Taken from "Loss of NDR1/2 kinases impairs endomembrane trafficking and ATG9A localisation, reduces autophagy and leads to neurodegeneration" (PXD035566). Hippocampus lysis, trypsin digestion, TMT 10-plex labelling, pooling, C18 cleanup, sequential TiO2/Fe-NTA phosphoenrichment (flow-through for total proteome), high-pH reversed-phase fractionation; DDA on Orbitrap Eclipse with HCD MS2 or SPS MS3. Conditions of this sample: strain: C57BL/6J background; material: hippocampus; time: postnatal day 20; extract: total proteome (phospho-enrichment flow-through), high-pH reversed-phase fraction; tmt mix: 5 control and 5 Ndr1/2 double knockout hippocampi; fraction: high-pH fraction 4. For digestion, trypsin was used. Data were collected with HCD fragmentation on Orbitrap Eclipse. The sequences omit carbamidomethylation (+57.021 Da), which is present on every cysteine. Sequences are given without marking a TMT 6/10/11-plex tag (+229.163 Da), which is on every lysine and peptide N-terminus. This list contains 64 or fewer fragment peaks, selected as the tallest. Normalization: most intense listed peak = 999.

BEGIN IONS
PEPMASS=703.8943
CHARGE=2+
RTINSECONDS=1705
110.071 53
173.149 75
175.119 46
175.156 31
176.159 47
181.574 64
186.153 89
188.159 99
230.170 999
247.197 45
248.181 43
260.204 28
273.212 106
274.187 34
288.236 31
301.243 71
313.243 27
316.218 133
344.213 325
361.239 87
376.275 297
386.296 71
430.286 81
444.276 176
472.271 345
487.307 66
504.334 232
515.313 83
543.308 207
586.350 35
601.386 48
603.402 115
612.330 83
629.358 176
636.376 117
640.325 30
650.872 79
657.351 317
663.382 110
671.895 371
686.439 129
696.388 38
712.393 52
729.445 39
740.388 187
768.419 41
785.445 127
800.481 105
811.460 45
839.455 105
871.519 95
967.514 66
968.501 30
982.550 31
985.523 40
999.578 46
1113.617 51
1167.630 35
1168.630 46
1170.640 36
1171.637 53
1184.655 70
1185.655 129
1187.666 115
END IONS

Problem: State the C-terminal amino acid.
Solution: It is lysine (K).

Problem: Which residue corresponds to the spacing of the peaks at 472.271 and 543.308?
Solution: The residue matching the gap of 71.037 is alanine (A), residue mass 71.037.

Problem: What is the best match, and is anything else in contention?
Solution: NQANM[+15.9949]VQK
How sure: secure, 99%

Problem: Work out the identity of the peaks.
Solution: 230.170 intact tag, 671.895 prec-CH4SO^2, 472.271 b2, 344.213 b1, 657.351 b4, 376.275 y1, 504.334 y2, 543.308 b3, 740.388 b5-CH4SO, 444.276 a2, 629.358 a4, 316.218 a1, 686.439 y4-CH4SO, 603.402 y3, 800.481 y5-CH4SO, 839.455 b6-CH4SO, 871.519 y6-CH4SO, 515.313 a3, 487.307 y2-NH3, 967.514 b7-CH4SO, 999.578 y7-CH4SO, 640.325 b4-NH3

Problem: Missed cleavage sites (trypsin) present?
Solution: None.